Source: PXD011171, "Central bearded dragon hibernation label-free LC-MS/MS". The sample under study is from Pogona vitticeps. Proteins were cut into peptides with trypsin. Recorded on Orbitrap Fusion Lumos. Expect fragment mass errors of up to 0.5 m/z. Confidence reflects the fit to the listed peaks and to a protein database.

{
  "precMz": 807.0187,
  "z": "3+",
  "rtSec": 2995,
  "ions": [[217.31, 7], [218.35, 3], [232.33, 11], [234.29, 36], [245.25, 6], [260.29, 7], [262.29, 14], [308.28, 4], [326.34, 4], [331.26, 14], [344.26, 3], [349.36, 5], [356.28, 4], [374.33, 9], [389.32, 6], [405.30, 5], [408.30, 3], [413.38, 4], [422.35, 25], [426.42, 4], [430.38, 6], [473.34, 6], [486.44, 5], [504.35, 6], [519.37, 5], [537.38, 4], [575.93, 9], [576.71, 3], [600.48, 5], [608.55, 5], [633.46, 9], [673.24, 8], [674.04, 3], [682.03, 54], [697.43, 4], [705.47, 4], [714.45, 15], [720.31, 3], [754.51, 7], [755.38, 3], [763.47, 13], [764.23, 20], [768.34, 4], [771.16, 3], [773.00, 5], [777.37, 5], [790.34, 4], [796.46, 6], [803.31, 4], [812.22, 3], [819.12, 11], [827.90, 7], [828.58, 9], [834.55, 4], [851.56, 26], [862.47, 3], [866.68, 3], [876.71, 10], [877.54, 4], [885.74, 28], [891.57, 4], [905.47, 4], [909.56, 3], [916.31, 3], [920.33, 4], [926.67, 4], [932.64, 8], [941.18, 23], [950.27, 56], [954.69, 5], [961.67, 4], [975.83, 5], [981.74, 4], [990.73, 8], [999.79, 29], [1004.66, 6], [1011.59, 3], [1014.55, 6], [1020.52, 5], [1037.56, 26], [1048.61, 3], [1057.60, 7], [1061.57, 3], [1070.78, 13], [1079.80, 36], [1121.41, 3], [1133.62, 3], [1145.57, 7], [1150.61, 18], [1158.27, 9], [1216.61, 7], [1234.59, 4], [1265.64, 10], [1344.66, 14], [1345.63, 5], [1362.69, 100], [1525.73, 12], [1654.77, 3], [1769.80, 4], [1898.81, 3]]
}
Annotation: 349.36 y3 +MAK; 486.44 y4 +H; 600.48 y5 +N; 714.45 y6 +N; 851.56 y7 +H; 426.42 y7(2+); 1037.56 y9 +SV; 519.37 y9(2+); 1150.61 y10 +L; 575.93 y10(2+); 1265.64 y11 +D; 633.46 y11(2+); 1362.69 y12 +P; 682.03 y12(2+); 1525.73 y13 +Y; 763.47 y13(2+); 1654.77 y14 +E; 827.90 y14(2+); 1769.80 y15 +D; 885.74 y15(2+); 1898.81 y16 +E; 999.79 y17(2+) +V; 1079.80 y18(2+) +C(+57.02); 262.29 b2 +NF; 422.35 b3 +C(+57.02); 1057.60 b8; 331.26 y3-H2O; 697.43 y6-NH3; 1020.52 y9-NH3; 1344.66 y12-H2O; 819.12 y14-H2O(2+); 876.71 y15-H2O(2+); 941.18 y16-H2O(2+); 990.73 y17-H2O(2+); 1070.78 y18-H2O(2+); 234.29 a2; 950.27 y16(2+) or y8; 1345.63 y12-H2O+i
Match: NFC(+57.02)VEDEYPDLSVHNNHMAK 99%
Calculated monoisotopic mass: 2418.0369 Da | Cleavages seen: 15 of 19 | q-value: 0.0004